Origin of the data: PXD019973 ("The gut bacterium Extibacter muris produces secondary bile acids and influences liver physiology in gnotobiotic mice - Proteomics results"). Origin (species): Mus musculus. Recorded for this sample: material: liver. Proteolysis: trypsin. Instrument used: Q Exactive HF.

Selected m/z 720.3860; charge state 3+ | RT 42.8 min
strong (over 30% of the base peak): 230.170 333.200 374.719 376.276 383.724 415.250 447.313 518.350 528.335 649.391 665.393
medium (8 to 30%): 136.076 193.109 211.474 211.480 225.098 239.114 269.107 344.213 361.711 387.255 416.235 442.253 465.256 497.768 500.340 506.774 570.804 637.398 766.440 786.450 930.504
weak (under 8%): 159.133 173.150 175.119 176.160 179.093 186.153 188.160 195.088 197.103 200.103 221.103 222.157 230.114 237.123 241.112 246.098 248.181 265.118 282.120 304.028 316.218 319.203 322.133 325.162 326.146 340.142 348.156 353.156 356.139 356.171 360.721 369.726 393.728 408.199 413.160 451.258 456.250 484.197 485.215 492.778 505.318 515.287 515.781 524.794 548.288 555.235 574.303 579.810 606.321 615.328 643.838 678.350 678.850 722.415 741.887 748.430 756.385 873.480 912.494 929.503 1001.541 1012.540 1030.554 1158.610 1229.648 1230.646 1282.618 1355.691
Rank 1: (+229.16)-NAIHTYTQAGSHMAAK(+229.16) [0.99]
Formula: C88[13C]8H153N25[15N]2O27S
Calculated mass: 2158.1359 Da
Matched intensity: 82%
Bonds covered: 15 of 15
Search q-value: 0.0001
Taxon: Mus musculus
Neutral mass: 2158.136 Da
Labelled peaks:
| m/z | ion |
|---|---|
| 528.335 | b3 |
| 518.350 | y3 |
| 415.250 | b2 |
| 230.170 | cleaved tag |
| 649.391 | y4 |
| 376.276 | y1 |
| 447.313 | y2 |
| 374.719 | b5-18^2 |
| 383.724 | b5^2 |
| 665.393 | b4 |
| 333.200 | b4^2 |
| 506.774 | b7-18^2 |
| 344.213 | b1 |
| 500.340 | a3 |
| 387.255 | a2 |
| 136.076 | imm(Y) |
| 225.098 | int. SH |
| 766.440 | b5 |
| 786.450 | y5 |
| 930.504 | y7 |
| 239.114 | int. HT |
| 269.107 | int. HM |
| 637.398 | a4 |
| 465.256 | b6^2 |
| 570.804 | b8-18^2 |
| 282.120 | int. GSH |
| 237.123 | int. TY-28 |
| 456.250 | b6-18^2 |
| 579.810 | b8^2 |
| 515.781 | b7^2 |
| 221.103 | int. HT-18 |
| 197.103 | int. SH-28 |
| 265.118 | int. TY |
| 748.430 | b5-18 |
| 393.728 | y5^2 |
| 1158.610 | b8 |
| 929.503 | b6 |
| 1001.541 | y8 |
| 1355.691 | b11-18 |
| 316.218 | a1 |
| 615.328 | b9^2 |
| 643.838 | b10^2 |
| 230.114 | int. TQ |
| 873.480 | y6 |
| 1012.540 | b7-18 |
| 678.850 | b11-18^2 isotope |
| 678.350 | b11-18^2 |
| 606.321 | b9-18^2 |
| 1230.646 | y10 |
| 200.103 | int. QA |
| 1030.554 | b7 |
| 413.160 | int. GSHM |
| 241.112 | int. HM-28 |
| 356.139 | int. SHM |
| 353.156 | int. AGSH |
| 340.142 | int. HMA |
| 1229.648 | b9 |